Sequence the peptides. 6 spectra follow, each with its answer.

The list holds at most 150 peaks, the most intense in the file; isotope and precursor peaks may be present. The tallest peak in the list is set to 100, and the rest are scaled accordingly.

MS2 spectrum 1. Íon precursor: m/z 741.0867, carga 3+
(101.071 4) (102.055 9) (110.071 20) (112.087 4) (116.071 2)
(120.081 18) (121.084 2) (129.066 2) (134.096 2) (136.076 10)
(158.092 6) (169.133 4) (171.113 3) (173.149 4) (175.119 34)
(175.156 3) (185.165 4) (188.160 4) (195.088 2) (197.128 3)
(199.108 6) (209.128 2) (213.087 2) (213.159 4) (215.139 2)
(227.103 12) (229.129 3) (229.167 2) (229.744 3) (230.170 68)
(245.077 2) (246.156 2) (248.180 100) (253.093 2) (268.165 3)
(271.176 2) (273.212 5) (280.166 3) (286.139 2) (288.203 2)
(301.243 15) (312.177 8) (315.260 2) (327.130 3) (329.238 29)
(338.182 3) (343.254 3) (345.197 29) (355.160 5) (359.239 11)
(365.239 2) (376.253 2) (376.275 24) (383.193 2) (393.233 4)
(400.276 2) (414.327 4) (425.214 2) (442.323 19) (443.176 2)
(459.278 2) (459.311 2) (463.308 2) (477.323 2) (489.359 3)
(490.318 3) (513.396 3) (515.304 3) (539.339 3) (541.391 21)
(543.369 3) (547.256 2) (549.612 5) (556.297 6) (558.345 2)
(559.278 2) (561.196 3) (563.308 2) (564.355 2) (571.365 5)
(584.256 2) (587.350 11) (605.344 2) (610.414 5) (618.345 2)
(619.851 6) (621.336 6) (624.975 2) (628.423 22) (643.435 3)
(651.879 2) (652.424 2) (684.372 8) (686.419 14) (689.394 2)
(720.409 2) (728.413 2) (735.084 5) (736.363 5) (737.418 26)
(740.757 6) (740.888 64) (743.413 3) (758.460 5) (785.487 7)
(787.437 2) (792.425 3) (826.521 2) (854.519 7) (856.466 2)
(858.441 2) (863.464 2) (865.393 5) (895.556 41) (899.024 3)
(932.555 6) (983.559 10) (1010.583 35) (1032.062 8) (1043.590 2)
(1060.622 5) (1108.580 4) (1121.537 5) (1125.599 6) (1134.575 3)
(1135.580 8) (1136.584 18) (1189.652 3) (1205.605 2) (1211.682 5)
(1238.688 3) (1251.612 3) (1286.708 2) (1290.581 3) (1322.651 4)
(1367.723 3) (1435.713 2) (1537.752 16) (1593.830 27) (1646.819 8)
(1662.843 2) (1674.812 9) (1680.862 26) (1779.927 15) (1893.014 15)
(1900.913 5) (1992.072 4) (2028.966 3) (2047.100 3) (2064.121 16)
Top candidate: (tmt)-VIVSPEEIDDLK(tmt)SYR
Confidence: high
Cleavages seen: 12 of 14 | Protein: Ribonuclease Y (rny, P67277)
Matched peaks:
whole tag: 230.170
y5: 895.556
y6: 1010.583
y1: 175.119
b1: 329.238
y11: 1593.830
y12: 1680.862
b4: 628.423
b3: 541.391
b2: 442.323
a1: 301.243
y13: 1779.927
y14: 1893.014
immonium Y: 136.076
b7: 983.559
immonium E: 102.055
y9++: 684.372
b6: 854.519
y8++: 619.851
y1-NH3: 158.092
y7: 1125.599
b9: 1211.682
b4-H2O: 610.414
precursor-H2O+++: 735.084
y7-NH3: 1108.580
immonium R-NH3: 112.087
a2: 414.327
a3: 513.396
y8: 1238.688
b12++: 899.024
y2: 338.182
int(PEEID): 584.256
y7++: 563.308
y12-H2O: 1662.843
y3: 425.214
int(SPEE): 443.176
a6: 826.521

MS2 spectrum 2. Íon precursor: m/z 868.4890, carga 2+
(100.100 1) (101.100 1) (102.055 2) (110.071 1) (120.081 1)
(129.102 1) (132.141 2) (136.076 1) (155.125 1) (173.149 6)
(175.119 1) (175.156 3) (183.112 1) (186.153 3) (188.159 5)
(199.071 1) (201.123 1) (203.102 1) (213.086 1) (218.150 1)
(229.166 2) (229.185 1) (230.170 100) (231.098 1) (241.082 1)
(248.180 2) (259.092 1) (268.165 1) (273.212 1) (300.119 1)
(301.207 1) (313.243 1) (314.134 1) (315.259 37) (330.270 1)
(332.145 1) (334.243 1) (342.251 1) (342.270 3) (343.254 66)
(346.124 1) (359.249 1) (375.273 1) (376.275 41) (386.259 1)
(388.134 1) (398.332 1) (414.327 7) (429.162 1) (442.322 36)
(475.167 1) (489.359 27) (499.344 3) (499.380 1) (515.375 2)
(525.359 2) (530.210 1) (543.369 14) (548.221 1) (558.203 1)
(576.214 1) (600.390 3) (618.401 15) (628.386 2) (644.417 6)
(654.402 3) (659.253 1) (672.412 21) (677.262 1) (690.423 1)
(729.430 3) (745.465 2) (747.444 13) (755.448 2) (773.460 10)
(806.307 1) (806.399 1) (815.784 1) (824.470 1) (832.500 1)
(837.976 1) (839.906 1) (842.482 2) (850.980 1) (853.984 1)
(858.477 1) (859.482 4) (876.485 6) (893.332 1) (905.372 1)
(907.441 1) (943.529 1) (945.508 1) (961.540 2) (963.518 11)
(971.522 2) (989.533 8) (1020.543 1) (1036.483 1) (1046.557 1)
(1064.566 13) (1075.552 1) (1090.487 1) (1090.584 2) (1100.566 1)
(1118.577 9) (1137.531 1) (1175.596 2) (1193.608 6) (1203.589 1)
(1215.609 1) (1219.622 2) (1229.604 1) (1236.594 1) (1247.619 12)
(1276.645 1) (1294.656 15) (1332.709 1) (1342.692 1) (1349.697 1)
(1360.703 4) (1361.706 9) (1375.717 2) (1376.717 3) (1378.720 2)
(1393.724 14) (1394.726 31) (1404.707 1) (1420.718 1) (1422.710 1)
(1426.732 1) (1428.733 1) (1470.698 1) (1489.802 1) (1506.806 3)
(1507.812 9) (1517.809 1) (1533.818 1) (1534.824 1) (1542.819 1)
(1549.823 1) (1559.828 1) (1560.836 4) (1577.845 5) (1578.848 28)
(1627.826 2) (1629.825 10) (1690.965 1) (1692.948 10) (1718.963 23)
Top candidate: (tmt)-IVTETSEEELK(tmt)
Confidence: high
Cleavages seen: 10 of 10
Matched peaks:
whole tag: 230.170
b1: 343.254
y1: 376.275
a1: 315.259
b2: 442.322
y2: 489.359
b4: 672.412
y9: 1294.656
y3: 618.401
y10: 1393.724
b3: 543.369
y4: 747.444
y7: 1064.566
b9: 1247.619
y6: 963.518
b5: 773.460
b8: 1118.577
b7: 989.533
a2: 414.327
y8: 1193.608
y5: 876.485
a4: 644.417
b10: 1360.703
precursor-H2O++: 859.482
y4-H2O: 729.430
y3-H2O: 600.390
b4-H2O: 654.402
b7-H2O: 971.522
a5: 745.465
a7: 961.540
b3-H2O: 525.359
b6-H2O: 842.482
immonium E: 102.055
a9: 1219.622
y8-H2O: 1175.596
y10-H2O: 1375.717
b5-H2O: 755.448
a8: 1090.584
a3: 515.375
y7-H2O: 1046.557
y6-H2O: 945.508
y5-H2O: 858.477
y9-H2O: 1276.645
int(TE): 231.098
int(EE): 259.092
y1-NH3: 359.249
b9-H2O: 1229.604
a10: 1332.709
int(SEE): 346.124
int(VT-H2O): 183.112
int(VT): 201.123
int(SEEE): 475.167
int(TET): 332.145
int(TE-H2O): 213.086
int(EE-H2O): 241.082
b10-H2O: 1342.692
int(EEE): 388.134
b8-H2O: 1100.566
int(TE-CO): 203.102
int(TET-H2O): 314.134

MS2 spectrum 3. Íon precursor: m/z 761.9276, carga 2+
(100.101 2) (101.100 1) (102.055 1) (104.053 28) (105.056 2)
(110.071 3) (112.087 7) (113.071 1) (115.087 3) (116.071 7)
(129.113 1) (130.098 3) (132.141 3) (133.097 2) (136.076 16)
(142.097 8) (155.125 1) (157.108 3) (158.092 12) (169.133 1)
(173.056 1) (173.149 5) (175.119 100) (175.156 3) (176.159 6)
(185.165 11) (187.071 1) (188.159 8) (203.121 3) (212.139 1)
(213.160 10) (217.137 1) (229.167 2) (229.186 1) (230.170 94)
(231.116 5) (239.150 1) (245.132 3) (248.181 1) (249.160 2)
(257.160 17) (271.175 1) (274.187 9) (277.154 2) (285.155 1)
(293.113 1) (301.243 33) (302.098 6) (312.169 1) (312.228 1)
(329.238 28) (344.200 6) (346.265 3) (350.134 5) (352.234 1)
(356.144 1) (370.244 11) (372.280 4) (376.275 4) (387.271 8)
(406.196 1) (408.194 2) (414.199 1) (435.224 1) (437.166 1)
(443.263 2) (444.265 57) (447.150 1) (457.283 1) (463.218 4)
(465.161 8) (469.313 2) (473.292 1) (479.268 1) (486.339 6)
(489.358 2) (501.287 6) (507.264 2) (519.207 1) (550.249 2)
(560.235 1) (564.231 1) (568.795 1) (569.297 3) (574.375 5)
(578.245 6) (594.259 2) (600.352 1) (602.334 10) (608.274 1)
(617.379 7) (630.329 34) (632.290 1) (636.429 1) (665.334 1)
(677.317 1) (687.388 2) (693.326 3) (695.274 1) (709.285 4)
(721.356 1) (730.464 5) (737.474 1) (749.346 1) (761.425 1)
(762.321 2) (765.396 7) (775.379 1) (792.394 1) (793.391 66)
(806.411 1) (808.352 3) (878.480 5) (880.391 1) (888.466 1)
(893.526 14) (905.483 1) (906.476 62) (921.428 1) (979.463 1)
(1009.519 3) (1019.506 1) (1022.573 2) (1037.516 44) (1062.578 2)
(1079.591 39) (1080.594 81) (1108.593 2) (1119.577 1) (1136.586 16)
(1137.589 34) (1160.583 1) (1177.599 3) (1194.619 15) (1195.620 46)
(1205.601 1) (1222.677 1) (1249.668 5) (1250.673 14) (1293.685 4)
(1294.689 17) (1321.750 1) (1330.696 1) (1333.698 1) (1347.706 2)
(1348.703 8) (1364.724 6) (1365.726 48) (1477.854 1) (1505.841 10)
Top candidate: (tmt)-VDGEYIMVLVR
Confidence: high
Cleavages seen: 10 of 10 | Protein: Proline--tRNA ligase (proS, Q99UK9)
Matched peaks:
y1: 175.119
whole tag: 230.170
b5: 793.391
b6: 906.476
b2: 444.265
b7: 1037.516
y9: 1079.591
b4: 630.329
a1: 301.243
immonium M: 104.053
b1: 329.238
y2-NH3: 257.160
b8: 1136.586
immonium Y: 136.076
y10: 1194.619
y7: 893.526
y1-NH3: 158.092
int(VL-CO): 185.165
y3-NH3: 370.244
int(VL): 213.160
a4: 602.334
y2: 274.187
y3: 387.271
int(DGEY): 465.161
y5: 617.379
a5: 765.396
immonium R-NH3: 112.087
int(DGE): 302.098
y4: 486.339
int(IMV): 344.200
b3: 501.287
a6: 878.480
int(MV): 231.116
y6: 730.464
int(GEY): 350.134
b9: 1249.668
int(GEYI): 463.218
y1-H2O: 157.108
int(MV-CO): 203.121
int(IM): 245.132
y10-NH3: 1177.599
a7: 1009.519
int(YI): 277.154
y8: 1022.573
y4-NH3: 469.313
int(YIM): 408.194
int(YI-CO): 249.160
int(YIMV): 507.264
a8: 1108.593
immonium M M+1: 105.056
y5-NH3: 600.352
a3: 473.292
int(EY): 293.113
int(VLV): 312.228
int(DG): 173.056
int(IMVL): 457.283
immonium E: 102.055
int(GE): 187.071
b6-H2O: 888.466
b7-H2O: 1019.506
b5-H2O: 775.379
int(IM-CO): 217.137
immonium R: 129.113
int(EYI): 406.196

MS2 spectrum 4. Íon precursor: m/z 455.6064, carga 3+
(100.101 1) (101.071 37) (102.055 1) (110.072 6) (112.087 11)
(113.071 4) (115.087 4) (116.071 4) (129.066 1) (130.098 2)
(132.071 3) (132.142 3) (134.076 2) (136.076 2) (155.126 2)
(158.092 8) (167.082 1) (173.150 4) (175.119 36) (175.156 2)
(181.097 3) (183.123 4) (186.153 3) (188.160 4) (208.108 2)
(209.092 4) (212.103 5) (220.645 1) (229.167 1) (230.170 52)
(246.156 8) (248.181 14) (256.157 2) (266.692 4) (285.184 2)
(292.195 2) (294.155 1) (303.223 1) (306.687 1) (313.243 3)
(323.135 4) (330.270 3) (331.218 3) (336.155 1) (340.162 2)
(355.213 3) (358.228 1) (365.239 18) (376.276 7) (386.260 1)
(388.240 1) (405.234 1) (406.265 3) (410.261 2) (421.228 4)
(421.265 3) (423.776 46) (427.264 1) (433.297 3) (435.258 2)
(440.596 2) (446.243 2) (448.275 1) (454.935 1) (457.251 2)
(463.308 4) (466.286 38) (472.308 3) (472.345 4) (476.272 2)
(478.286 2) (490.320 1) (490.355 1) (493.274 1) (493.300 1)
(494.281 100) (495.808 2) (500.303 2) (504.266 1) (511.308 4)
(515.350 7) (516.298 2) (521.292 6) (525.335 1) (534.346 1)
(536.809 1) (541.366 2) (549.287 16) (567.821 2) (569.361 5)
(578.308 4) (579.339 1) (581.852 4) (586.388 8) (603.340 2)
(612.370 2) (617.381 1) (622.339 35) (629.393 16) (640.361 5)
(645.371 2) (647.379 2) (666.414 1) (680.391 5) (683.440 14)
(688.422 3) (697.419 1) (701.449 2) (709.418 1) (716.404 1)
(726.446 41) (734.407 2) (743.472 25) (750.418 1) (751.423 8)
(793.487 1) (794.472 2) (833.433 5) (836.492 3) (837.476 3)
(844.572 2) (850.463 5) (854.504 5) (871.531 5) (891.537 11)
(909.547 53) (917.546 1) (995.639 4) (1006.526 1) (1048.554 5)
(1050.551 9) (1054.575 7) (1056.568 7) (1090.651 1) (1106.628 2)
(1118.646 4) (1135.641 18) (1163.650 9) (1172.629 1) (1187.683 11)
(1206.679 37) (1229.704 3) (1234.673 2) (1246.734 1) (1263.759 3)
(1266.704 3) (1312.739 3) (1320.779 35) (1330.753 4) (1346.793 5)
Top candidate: (tmt)-TYQPNK(tmt)R
Confidence: high
Cleavages seen: 5 of 6 | Protein: Large ribosomal subunit protein bL34 (rpmH, P66252)
Matched peaks:
b2: 494.281
whole tag: 230.170
y4-NH3: 726.446
a2: 466.286
immonium Q: 101.071
y1: 175.119
b3: 622.339
y4: 743.472
y3-NH3: 629.393
immonium R-NH3: 112.087
y1-NH3: 158.092
y2-NH3: 515.350
int(PNK(tmt)): 569.361
b5: 833.433
y5-NH3: 854.504
y5: 871.531
y2++: 266.692
b1: 331.218
b2-H2O: 476.272
int(QPN): 340.162
immonium Y: 136.076
a1: 303.223
int(QPNK(tmt)): 697.419

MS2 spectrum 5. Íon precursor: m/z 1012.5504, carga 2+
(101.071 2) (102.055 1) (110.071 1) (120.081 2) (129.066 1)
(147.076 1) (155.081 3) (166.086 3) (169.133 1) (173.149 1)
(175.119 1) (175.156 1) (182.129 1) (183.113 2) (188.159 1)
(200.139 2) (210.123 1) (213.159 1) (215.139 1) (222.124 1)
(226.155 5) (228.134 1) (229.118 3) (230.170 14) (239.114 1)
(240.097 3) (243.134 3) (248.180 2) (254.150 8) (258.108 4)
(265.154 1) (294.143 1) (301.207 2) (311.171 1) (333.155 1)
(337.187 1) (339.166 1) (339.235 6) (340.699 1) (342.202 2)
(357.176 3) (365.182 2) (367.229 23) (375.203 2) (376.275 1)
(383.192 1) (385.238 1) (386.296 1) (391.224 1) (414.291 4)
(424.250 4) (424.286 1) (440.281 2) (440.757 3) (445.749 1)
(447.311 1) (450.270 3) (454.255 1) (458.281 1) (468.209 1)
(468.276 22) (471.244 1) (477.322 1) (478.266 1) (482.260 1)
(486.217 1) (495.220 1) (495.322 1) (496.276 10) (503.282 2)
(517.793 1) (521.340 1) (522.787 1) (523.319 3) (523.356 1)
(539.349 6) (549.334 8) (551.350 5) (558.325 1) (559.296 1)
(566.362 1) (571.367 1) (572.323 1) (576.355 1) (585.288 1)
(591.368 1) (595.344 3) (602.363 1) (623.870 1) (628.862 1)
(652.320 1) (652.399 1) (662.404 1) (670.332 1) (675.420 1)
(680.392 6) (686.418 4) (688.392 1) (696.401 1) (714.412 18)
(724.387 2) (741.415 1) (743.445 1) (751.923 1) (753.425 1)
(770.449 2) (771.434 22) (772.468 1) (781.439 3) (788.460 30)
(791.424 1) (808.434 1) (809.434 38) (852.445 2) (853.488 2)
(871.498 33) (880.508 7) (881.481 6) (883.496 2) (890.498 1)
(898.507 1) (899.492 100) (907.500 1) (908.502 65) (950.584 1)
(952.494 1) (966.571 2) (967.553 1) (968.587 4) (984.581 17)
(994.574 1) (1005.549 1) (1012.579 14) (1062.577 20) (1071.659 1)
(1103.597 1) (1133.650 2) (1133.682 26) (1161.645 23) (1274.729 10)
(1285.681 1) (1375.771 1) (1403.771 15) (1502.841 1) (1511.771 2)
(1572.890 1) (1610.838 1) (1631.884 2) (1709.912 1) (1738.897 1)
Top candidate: (tmt)-ALHEEVPGVIEVEQVF
Confidence: high
Cleavages seen: 15 of 15
Matched peaks:
b6: 908.502
b5: 809.434
b9: 1161.645
b8: 1062.577
b11: 1403.771
whole tag: 230.170
b10: 1274.729
int(PGVIE): 496.276
int(VPG): 254.150
a6: 880.508
b4: 680.392
b3: 551.350
b2: 414.291
a5: 781.439
int(VEQ): 357.176
int(PGVIEV): 595.344
y1: 166.086
a9: 1133.650
immonium Q: 101.071
immonium F: 120.081
int(VIE): 342.202
b13: 1631.884
b1: 301.207
y3-H2O: 375.203
b12++: 751.923
immonium E: 102.055
int(VEQ-H2O): 339.166
y2: 265.154
b6-H2O: 890.498
a3: 523.356
b12: 1502.841
immonium H: 110.071
a4: 652.399
b7: 1005.549
int(EVPG): 383.192
b9-H2O++: 572.323
int(IEVE): 471.244
b8-H2O++: 522.787
int(HEEV): 495.220
a2: 386.296
int(EVEQ): 486.217
b10-H2O++: 628.862
a11: 1375.771
b5-H2O: 791.424

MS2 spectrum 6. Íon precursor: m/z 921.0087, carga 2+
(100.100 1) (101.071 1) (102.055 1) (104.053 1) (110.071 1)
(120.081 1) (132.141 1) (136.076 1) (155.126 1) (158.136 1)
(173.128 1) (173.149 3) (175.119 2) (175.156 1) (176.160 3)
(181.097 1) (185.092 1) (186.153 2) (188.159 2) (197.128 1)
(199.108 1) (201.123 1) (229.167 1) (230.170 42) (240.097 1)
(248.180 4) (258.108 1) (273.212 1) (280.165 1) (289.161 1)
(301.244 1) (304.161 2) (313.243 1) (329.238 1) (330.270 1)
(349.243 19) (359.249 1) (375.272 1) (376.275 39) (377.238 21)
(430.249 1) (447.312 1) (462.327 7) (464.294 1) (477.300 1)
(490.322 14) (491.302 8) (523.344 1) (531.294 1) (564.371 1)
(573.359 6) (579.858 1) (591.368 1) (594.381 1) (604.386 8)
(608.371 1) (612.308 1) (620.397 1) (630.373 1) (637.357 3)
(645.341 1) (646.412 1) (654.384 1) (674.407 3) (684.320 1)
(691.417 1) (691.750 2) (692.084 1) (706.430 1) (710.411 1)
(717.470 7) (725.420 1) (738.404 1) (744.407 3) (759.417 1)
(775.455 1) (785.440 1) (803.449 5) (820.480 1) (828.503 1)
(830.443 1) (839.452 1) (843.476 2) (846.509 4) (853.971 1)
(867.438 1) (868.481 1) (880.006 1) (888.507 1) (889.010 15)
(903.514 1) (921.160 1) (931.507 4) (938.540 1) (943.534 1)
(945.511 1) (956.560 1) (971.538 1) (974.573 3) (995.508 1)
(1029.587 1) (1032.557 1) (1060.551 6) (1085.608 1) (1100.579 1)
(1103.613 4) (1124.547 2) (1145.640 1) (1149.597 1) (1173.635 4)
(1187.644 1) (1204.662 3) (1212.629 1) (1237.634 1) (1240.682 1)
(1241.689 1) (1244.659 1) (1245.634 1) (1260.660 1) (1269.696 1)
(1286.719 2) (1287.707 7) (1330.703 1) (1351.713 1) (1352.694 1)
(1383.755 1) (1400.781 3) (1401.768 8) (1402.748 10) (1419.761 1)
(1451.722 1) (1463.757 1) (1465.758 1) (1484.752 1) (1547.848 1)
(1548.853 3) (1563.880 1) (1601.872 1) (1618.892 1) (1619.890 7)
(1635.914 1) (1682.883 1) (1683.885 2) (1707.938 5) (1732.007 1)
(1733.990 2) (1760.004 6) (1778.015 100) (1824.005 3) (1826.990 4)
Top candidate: (tmt)-FLM(ox)TEQELLDK(tmt)
Confidence: high
Cleavages seen: 10 of 10
Matched peaks:
whole tag: 230.170
y1: 376.275
b1: 377.238
a1: 349.243
precursor-CH4SO++: 889.010
b2: 490.322
y2: 491.302
y3: 604.386
a2: 462.327
y4: 717.470
b7-CH4SO: 1060.551
b3-CH4SO: 573.359
b5-CH4SO: 803.449
y7: 1103.613
y5: 846.509
b8-CH4SO: 1173.635
b6-CH4SO: 931.507
y8: 1204.662
y6: 974.573
b4-CH4SO: 674.407
b3: 637.357
y10-CH4SO: 1400.781
b9-CH4SO: 1286.719
b7: 1124.547
y7-H2O: 1085.608
y8-NH3: 1187.644
b6: 995.508
immonium F: 120.081
y5-H2O: 828.503
y1-NH3: 359.249
b8: 1237.634
immonium Q: 101.071
b4: 738.404
immonium M: 104.053
y6-H2O: 956.560
immonium E: 102.055
a4: 710.411

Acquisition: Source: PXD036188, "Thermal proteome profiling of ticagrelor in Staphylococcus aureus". Species: Staphylococcus aureus. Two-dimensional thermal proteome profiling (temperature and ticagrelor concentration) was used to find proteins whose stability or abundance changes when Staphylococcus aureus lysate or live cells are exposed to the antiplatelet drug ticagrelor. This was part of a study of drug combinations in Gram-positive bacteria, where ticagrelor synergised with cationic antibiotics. Protein cleavage by trypsin. Instrument | Q Exactive.